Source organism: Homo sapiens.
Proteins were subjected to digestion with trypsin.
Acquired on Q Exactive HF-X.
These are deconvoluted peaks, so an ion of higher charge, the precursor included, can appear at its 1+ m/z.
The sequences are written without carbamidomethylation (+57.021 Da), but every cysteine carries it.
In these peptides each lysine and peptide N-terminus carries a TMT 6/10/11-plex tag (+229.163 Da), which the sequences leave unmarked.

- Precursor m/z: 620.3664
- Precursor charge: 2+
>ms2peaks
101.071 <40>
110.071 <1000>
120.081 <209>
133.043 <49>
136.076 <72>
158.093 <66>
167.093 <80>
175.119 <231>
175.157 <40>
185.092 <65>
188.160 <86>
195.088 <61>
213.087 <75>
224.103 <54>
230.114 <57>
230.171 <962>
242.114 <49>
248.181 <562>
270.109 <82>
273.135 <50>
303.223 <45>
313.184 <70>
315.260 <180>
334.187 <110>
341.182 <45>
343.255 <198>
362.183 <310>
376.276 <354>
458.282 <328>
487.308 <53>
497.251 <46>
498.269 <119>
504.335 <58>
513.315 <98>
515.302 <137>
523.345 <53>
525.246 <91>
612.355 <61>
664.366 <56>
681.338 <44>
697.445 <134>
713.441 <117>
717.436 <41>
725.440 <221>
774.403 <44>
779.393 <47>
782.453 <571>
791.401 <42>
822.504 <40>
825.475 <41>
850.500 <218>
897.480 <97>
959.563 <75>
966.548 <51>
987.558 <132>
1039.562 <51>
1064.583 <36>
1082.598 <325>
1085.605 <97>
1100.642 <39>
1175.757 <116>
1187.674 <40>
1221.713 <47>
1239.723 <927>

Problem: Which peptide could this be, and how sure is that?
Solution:
#1 LDGPLPSGVR (prob. 0.99)

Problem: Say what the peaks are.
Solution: y1-NH3 (158.09), y1 (175.12), internal PSG-H2O (224.10), whole tag (230.17), internal PSG (242.11), internal DGP (270.11), a1 (315.26), internal PSGV (341.18), b1 (343.26), b2 (458.28), a3 (487.31), y5-NH3 (498.27), b3 (515.30), b4 (612.36), a5 (697.45), b5 (725.44), y8 (782.45), y9 (897.48), b8 (966.55), precursor (1239.72)

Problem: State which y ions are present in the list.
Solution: y1, y8 and y9.